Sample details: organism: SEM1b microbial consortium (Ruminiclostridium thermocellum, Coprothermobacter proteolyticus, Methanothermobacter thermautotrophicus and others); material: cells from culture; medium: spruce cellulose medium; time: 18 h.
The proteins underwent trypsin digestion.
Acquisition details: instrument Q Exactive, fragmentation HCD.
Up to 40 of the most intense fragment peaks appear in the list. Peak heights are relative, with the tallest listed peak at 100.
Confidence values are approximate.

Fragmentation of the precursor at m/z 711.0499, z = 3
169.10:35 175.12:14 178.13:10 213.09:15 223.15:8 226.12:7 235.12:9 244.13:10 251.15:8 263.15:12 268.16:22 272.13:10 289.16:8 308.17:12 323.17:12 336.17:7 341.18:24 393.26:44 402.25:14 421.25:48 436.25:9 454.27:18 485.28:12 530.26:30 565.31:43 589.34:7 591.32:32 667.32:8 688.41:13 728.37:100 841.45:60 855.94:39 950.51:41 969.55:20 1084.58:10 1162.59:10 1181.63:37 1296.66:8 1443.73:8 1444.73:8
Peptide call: IGLHPAVFDPDKLYYINR
Posterior probability: 99%
Formula: C101H151N25O26
Monoisotopic mass: 2130.1262 Da
Precursor error: +0.8 ppm
Bonds covered: 13 of 17
Source protein: Glutamate--tRNA ligase (gltX, B5Y7R0)
Residues: 304-321
Species: Coprothermobacter proteolyticus
Observed mass: 2130.128 Da
Order taken from the database: I1-H4, P5-A6
Ion assignments:
| m/z | ion |
|---|---|
| 728.37 | y5 |
| 841.45 | y6 |
| 421.25 | b4 |
| 393.26 | a4 |
| 565.31 | y4 |
| 950.51 | b9 |
| 855.94 | y14²⁺ |
| 1181.63 | y9 |
| 169.10 | internal-PA |
| 591.32 | y9²⁺ |
| 530.26 | internal-PAVFD |
| 341.18 | internal-PDK |
| 268.16 | internal-PAV |
| 969.55 | y7 |
| 454.27 | internal-PDKL |
| 213.09 | internal-DP |
| 175.12 | y1 |
| 402.25 | y3 |
| 688.41 | b7 |
| 485.28 | y7²⁺ |
| 308.17 | internal-GLH |
| 1162.59 | b11 |
| 1084.58 | y8 |
| 272.13 | y2-NH3 |
| 244.13 | internal-DK |
| 235.12 | internal-HP |
| 289.16 | y2 |
| 1444.73 | y11 iso1 |
| 223.15 | internal-LH-CO |
| 1443.73 | y11 |
| 251.15 | internal-LH |
| 1296.66 | y10 |
| 589.34 | b6 |